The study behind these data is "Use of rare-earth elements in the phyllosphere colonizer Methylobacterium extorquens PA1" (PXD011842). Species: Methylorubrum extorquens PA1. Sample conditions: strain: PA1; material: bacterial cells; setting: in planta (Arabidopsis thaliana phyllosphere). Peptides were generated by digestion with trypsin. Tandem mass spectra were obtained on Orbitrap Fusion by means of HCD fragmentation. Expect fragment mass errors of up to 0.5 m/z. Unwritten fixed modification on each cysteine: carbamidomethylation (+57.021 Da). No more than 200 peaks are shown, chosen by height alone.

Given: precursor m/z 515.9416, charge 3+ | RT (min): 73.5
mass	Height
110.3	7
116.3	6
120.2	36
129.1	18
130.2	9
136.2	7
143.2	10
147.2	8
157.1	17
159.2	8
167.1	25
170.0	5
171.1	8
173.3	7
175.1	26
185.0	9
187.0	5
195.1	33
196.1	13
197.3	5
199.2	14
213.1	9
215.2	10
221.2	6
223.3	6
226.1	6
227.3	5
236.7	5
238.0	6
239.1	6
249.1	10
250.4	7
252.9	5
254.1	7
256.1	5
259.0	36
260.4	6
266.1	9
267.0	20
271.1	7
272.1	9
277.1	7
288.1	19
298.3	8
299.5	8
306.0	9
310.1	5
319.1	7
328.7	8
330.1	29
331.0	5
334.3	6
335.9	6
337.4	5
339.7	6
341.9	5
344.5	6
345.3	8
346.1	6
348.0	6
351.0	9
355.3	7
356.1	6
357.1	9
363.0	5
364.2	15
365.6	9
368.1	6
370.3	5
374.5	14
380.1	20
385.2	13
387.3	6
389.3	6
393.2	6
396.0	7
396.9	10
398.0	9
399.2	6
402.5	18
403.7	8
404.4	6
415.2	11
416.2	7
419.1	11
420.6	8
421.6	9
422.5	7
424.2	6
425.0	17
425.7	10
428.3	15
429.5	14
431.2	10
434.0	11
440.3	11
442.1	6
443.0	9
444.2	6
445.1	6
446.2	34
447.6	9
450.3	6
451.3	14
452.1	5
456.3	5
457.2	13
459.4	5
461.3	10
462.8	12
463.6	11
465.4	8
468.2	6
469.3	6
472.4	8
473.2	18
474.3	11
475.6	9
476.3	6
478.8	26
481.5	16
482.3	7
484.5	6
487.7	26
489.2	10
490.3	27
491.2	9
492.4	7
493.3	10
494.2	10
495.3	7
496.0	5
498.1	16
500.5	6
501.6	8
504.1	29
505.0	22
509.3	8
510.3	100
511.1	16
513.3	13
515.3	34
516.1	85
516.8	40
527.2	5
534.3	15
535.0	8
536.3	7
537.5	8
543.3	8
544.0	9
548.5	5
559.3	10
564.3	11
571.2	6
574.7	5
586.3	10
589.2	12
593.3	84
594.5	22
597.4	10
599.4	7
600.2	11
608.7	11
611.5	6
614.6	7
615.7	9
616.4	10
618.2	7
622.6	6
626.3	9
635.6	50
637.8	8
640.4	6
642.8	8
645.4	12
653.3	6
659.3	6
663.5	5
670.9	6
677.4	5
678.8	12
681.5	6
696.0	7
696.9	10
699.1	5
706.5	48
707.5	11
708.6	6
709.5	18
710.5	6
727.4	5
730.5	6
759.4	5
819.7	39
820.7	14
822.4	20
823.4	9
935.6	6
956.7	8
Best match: EM[Oxidation]AIEHLLFGTIR (99%)
Precursor mass error: +0.6 ppm
Explained intensity: 25%
Precursor neutral mass: 1544.803 Da
Fragment ions: {"510.3": "p-H2O+++", "593.3": "y5", "635.6": "y11++", "706.5": "y6", "819.7": "y7", "120.2": "immonium F", "446.2": "y4", "195.1": "y3++", "330.1": "b3-H2O", "175.1": "y1", "478.8": "y8++", "288.1": "y2", "364.2": "b6++", "820.7": "y7 isotope", "707.5": "y6 isotope", "249.1": "a2", "461.3": "b4", "956.7": "y8", "277.1": "b2", "389.3": "y3", "348.0": "b3"}